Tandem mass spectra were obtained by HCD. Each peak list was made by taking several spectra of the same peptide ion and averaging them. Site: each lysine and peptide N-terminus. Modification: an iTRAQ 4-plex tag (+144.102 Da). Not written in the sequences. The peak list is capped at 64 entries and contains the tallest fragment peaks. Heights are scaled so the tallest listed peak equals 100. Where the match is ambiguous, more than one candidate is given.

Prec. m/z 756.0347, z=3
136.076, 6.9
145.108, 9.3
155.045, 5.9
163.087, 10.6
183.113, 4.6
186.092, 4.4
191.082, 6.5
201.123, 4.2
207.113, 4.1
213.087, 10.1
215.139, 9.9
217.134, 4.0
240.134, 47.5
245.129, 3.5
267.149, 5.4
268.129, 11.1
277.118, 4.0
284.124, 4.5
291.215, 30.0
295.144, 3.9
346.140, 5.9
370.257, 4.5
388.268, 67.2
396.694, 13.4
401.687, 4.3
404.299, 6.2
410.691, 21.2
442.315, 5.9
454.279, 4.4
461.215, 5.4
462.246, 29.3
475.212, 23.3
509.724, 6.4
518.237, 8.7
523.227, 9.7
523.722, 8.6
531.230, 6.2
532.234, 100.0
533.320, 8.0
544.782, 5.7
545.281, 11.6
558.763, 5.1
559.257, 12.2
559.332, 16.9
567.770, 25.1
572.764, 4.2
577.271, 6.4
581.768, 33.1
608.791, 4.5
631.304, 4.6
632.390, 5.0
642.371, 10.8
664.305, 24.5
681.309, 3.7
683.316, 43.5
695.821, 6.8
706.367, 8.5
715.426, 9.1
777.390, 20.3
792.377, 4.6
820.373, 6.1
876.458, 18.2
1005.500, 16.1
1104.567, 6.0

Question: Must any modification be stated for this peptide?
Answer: Modifications to report: none.

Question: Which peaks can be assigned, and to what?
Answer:
462.246: y3
577.271: y4
664.305: y5
777.390: y6
876.458: y7
1005.500: y8
1104.567: y9
683.316: b4
820.373: b5
410.691: b5++
475.212: b6++
532.234: b7++
581.768: b8++
631.304: b9++
695.821: b10++
559.257: y4-H2O
401.687: b5-H2O++
523.227: b7-H2O++
523.722: b7-NH3++
572.764: b8-H2O++
792.377: a5
183.113: internal-LS-H2O
201.123: internal-LS
277.118: internal-FE
145.108: intact tag

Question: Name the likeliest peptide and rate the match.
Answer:
* FFEDHENVVEVLSDWTR [confident, 99%]

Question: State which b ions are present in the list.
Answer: b4, b5, b6, b7, b8, b9 and b10.

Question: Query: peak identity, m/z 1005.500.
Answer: The signal at m/z 1005.500 corresponds to y8, namely the last 8 residues (EVLSDWTR), charge 1+.

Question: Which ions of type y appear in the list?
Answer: y3, y4, y5, y6, y7, y8 and y9.